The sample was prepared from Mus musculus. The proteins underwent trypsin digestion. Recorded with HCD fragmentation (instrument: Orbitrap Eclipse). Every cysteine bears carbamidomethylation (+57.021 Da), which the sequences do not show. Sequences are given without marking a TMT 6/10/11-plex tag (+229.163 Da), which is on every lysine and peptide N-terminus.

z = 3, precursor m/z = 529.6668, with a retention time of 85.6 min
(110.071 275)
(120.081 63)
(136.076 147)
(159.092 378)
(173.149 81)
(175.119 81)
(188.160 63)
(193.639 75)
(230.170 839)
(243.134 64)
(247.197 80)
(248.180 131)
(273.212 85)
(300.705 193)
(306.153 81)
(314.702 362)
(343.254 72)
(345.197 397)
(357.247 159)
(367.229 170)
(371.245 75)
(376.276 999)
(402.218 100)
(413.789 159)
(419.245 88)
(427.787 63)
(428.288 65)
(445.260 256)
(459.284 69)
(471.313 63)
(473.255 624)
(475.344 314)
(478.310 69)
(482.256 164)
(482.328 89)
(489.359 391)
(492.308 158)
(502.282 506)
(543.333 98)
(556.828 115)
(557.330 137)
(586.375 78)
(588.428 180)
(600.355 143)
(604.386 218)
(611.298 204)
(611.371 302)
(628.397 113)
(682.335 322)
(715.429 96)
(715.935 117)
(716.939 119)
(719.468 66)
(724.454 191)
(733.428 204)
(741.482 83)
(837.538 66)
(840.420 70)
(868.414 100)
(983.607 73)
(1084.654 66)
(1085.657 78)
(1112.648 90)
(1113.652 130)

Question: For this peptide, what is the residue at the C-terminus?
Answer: Lysine, written K.

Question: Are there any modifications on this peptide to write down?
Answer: None to report.

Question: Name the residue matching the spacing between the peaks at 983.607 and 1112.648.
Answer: Subtraction gives 129.041, which matches the residue mass of glutamate (E) (129.043).

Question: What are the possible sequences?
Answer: RIELLEEVK
Estimated probability: 99%

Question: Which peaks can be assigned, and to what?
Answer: 376.276: y1; 475.344: y2; 604.386: y3; 733.428: y4; 193.639: b1(2+); 628.397: b3; 314.702: b3(2+); 741.482: b4; 371.245: b4(2+); 427.787: b5(2+); 983.607: b6; 492.308: b6(2+); 1112.648: b7; 556.828: b7(2+); 586.375: y3-H2O; 482.328: b2-NH3; 611.371: b3-NH3; 724.454: b4-NH3; 837.538: b5-NH3; 1084.654: a7; 230.170: whole tag; 428.288: b5(2+) 13C; 557.330: b7(2+) 13C; 1085.657: a7 13C
Probably mixed in: HDEAWMVLK, charge 3, m/z 529.63; its peaks: 482.256: b2; 489.359: y2; 588.428: y3; 611.298: b3; 682.335: b4; 719.468: y4; 868.414: b5